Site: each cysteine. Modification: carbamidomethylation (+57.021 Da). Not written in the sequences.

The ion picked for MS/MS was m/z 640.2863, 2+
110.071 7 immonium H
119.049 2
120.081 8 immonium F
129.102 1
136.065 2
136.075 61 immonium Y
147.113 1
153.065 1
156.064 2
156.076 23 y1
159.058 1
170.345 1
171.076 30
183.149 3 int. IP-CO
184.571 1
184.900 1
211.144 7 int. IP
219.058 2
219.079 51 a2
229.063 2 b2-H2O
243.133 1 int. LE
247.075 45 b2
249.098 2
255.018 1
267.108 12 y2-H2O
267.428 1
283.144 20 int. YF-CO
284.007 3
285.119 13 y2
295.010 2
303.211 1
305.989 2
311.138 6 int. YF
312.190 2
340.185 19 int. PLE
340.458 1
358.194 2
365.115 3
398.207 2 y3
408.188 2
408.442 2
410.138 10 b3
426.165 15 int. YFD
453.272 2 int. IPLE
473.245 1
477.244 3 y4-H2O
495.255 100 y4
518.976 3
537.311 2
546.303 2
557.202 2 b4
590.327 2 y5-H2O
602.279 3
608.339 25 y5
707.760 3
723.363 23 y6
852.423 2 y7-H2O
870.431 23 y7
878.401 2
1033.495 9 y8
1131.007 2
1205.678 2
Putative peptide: DMYFDIPLEH, 99%
Modifications: none
Chemical formula: C59H82N12O18S
Error: -0.8 ppm
Matched intensity: 85%
Bonds covered: 8 of 9
Neutral mass: 1278.558 Da

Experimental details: Species sampled: Homo sapiens. Ion dissociation was performed by HCD.